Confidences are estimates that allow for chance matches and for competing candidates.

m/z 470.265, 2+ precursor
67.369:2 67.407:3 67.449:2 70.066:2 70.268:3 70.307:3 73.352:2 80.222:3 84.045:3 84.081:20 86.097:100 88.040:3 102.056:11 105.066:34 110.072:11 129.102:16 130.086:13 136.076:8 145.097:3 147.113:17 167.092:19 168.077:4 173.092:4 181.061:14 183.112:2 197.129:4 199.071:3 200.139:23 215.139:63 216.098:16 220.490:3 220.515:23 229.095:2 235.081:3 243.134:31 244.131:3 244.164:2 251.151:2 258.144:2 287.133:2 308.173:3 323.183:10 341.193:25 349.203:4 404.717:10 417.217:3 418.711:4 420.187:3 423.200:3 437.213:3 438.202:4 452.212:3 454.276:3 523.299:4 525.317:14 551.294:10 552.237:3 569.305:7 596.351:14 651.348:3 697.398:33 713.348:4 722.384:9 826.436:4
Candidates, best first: {"LETAALH(cam)K": 0.90}
Protein match: Succinate dehydrogenase [ubiquinone] iron-sulfur subunit, mitochondrial (SdhB, P21914) | Measured neutral mass: 938.515 Da | Stretches of unproven order: none
Peak assignments: 147.113 = y1; 341.193 = y2; 454.276 = y3; 525.317 = y4; 596.351 = y5; 697.398 = y6; 349.203 = y6++; 826.436 = y7; 243.134 = b2; 129.102 = y1-H2O; 130.086 = y1-NH3; 323.183 = y2-H2O; 404.717 = y7-H2O++; 215.139 = a2; 145.097 = TA-CO internal; 173.092 = TA internal; 244.131 = TAA internal; 308.173 = LH(cam) internal; 84.045 = imm E-H2O; 84.081 = imm K-NH3; 86.097 = imm L/I; 102.056 = imm E; 110.072 = imm H

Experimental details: Species sampled: Drosophila melanogaster. Sample details: material: flight muscle. The digest was prepared with trypsin. Instrument used: Q Exactive HF. Fragmentation used: HCD.